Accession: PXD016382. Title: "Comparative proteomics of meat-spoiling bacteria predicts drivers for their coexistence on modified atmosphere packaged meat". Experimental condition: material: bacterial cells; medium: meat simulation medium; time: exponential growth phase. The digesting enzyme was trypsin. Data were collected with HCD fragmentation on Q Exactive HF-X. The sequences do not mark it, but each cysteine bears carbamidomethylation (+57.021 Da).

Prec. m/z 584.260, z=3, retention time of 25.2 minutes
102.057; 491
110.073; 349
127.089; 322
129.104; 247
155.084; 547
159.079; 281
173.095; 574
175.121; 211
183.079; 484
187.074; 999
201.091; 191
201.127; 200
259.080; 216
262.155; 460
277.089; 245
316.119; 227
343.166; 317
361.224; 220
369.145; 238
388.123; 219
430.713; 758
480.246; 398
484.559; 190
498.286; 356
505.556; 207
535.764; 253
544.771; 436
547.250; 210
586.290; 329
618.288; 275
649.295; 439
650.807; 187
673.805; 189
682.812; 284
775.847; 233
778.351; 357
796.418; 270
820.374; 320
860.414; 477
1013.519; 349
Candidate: EAGEEM(+15.99)EVSQM(+15.99)HVSR - 99%
Calculated mass: 1749.7298 Da
Explained intensity: 71%
Bonds covered: 10 of 14
Protein match: RNA polymerase sigma factor SigB (sigB, A0A1D2KBV1)
Protein positions: 227-241
Taxon: Brochothrix thermosphacta
Order taken from the database: E1-A2, G3-E4, S9-M11
Annotation: 102.06 (a1+), 110.07 (immonium H), 159.08 (int GE-CO), 173.10 (a2+), 175.12 (y1+), 183.08 (b2-H2O+), 187.07 (int GE), 201.09 (b2+), 259.08 (int EM(+15.99)-H2O), 262.16 (y2+), 277.09 (int EM(+15.99)), 316.12 (int GEE), 361.22 (y3+), 369.15 (b4-H2O+), 430.71 (y7++), 480.25 (y8++), 498.29 (y4+), 535.76 (y9-H2O++), 544.77 (y9++), 586.29 (y10-CH4SO++), 618.29 (y10++), 650.81 (y11-CH4SO++), 673.81 (y11-H2O++), 682.81 (y11++), 775.85 (y13++), 796.42 (y7-CH4SO+), 860.41 (y7+)